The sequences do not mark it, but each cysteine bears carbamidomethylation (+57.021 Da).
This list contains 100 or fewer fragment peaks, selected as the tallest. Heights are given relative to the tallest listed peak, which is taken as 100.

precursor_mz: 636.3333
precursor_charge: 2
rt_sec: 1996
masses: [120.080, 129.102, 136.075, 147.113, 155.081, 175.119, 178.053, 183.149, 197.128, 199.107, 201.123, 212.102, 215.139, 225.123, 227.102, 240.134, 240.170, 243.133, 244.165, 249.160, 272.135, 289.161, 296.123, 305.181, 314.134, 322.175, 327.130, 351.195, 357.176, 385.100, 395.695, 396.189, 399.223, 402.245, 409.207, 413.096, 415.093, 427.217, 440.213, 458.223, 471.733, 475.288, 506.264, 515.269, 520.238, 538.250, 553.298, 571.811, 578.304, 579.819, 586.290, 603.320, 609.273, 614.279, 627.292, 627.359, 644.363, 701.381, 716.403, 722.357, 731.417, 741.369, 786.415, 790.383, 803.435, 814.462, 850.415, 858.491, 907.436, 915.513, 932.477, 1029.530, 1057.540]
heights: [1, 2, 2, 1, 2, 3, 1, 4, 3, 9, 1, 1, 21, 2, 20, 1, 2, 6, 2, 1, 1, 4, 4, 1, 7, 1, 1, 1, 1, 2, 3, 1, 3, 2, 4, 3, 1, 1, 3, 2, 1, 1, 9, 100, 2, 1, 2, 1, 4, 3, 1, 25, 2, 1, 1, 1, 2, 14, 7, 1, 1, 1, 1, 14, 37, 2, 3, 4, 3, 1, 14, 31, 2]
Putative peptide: ELPESISNINR [very high]
Modifications: none
Molecular formula: C53H90N16O20
Mass error: +0.2 ppm
Explained intensity: 72%
Bond coverage: 9 of 10
Measured neutral mass: 1270.652 Da
Termini: one end was not made by the enzyme
Peak identities:
| m/z | ion |
|---|---|
| 175.119 | y1 |
| 289.161 | y2 |
| 402.245 | y3 |
| 603.320 | y5 |
| 716.403 | y6 |
| 803.435 | y7 |
| 932.477 | y8 |
| 1029.530 | y9 |
| 515.269 | y9++ |
| 571.811 | y10++ |
| 243.133 | b2 |
| 272.135 | y2-NH3 |
| 586.290 | y5-NH3 |
| 786.415 | y7-NH3 |
| 506.264 | y9-H2O++ |
| 225.123 | b2-H2O |
| 322.175 | b3-H2O |
| 538.250 | b5-H2O |
| 215.139 | a2 |
| 199.107 | internal PE-CO |
| 201.123 | internal SI |
| 227.102 | internal PE |
| 296.123 | internal PES-H2O |
| 314.134 | internal PES |
| 427.217 | internal LPES |

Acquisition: Sample source (organism): Arabidopsis thaliana. MIK2-HA immunopurified from 35S::MIK2-HA seedlings with anti-HA agarose, SDS-PAGE gel band in-gel trypsin digestion; nano-LC C18 60-min gradient, Orbitrap Fusion Lumos DDA with HCD-product-dependent EThcD for glycopeptides. Sample details: material: seedlings, MIK2-HA gel band; genotype: 35S::MIK2-HA overexpression; time: 2 weeks; medium: 1/2 MS plates; extract: anti-HA immunoprecipitation, in-gel trypsin digest. The proteins had been digested by trypsin. Spectra were recorded on Orbitrap Fusion Lumos using HCD fragmentation.